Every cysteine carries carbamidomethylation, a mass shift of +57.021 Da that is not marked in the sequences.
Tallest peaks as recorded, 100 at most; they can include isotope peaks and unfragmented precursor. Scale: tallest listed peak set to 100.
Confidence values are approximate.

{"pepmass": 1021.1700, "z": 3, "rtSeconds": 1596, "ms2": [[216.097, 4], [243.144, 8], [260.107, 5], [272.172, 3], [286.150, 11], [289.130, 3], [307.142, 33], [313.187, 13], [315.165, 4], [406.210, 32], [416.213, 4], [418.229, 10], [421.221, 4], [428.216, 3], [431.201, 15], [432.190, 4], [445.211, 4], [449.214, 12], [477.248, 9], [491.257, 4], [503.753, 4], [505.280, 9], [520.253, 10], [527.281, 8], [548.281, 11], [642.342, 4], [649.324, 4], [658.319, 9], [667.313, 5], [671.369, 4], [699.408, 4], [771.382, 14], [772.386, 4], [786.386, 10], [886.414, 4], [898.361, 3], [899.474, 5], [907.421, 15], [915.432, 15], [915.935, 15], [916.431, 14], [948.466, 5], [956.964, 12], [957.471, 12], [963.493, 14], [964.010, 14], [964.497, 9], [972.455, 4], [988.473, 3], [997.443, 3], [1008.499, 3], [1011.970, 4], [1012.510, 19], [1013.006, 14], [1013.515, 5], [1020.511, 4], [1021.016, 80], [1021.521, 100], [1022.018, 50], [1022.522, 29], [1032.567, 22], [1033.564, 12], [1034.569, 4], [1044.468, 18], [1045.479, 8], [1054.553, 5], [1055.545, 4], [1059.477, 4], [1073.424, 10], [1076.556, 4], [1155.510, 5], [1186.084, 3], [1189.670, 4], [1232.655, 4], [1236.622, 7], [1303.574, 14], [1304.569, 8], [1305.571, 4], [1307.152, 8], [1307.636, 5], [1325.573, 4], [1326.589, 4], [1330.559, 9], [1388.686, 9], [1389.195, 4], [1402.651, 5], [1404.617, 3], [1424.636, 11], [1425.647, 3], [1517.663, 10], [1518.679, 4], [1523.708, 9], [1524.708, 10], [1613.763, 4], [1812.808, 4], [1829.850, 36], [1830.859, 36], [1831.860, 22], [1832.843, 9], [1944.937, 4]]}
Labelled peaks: 307.142 (y2), 406.210 (y3), 505.280 (y4), 642.342 (y5), 771.382 (y6), 886.414 (y7), 1044.468 (y9), 1303.574 (y11), 1402.651 (y12), 1517.663 (y13), 1829.850 (y16), 915.432 (y16++), 1307.152 (y24++), 1388.686 (y25++), 286.150 (b3), 449.214 (b4), 520.253 (b5), 907.421 (b9), 503.753 (b10++), 1232.655 (b12), 289.130 (y2-H2O), 1155.510 (y10-NH3), 1812.808 (y16-NH3), 431.201 (b4-H2O), 432.190 (b4-NH3), 445.211 (b9-H2O++), 988.473 (b10-H2O), 421.221 (a4), 216.097 (internal SQ), 260.107 (internal MQ), 313.187 (internal PSK), 315.165 (internal SQV), 416.213 (internal TSQV), 428.216 (internal PSKD), 527.281 (internal PSKDV), 658.319 (internal PSKDVM), 772.386 (y6 isotope), 915.935 (y16++ isotope), 916.431 (y16++ 2nd isotope), 1045.479 (y9 isotope), 1304.569 (y11 isotope), 1305.571 (y11 2nd isotope), 1389.195 (y25++ isotope), 1518.679 (y13 isotope), 1830.859 (y16 isotope), 1831.860 (y16 2nd isotope)
Proposed peptide: (carb)-GGKYAATSQVLLPSKDVMQGTDEHVVCK
How sure: firm, 99%
PTMs: carbamylation on the N-terminus
Molecular formula: C130H213N37O44S2
Calculated mass: 3060.5009 Da
Bonds covered: 16 of 27
Species: Homo sapiens
Measured neutral mass: 3060.488 Da
Order taken from the database: G1-K3, A6-Q9, P13-K15, M18-Q19, G20-T21, C27-K28

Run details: Derived from Homo sapiens. Proteins were cut into peptides with trypsin. Fragmentation was done with HCD.